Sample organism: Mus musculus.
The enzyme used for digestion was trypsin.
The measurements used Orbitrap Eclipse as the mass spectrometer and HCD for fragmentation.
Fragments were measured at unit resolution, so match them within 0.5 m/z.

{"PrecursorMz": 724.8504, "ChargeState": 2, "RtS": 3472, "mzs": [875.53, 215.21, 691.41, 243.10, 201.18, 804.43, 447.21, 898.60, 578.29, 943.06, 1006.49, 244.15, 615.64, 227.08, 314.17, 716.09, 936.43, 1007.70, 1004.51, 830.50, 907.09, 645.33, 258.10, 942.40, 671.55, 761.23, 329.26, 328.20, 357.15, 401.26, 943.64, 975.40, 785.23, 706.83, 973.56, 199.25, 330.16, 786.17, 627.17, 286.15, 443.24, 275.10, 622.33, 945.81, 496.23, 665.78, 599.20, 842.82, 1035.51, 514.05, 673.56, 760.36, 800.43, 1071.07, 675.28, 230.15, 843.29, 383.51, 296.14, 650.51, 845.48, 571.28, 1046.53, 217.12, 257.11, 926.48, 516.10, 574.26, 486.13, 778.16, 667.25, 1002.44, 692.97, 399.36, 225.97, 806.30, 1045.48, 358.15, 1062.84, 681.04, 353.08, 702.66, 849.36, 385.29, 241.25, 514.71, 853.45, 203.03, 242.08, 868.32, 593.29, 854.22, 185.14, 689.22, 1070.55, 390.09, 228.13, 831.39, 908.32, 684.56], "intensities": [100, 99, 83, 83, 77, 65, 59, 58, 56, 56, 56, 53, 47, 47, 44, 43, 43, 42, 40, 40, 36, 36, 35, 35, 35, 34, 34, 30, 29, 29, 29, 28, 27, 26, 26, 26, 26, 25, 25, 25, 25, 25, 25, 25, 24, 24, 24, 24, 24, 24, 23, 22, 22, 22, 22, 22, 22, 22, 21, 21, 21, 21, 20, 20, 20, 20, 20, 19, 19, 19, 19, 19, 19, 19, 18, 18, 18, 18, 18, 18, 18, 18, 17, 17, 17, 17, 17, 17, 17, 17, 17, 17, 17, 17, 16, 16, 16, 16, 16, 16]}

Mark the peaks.
275.10	y3
390.09	y4
447.21	y5
578.29	y6
691.41	y7
804.43	y8
875.53	y9
1004.51	y10
243.10	b2
358.15	b3
574.26	b5
645.33	b6
1002.44	b9
853.45	b8-H2O
215.21	a2
716.09	prec-H2O^2

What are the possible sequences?
LEDSEAILMGDGAK
Chance of being right: 99%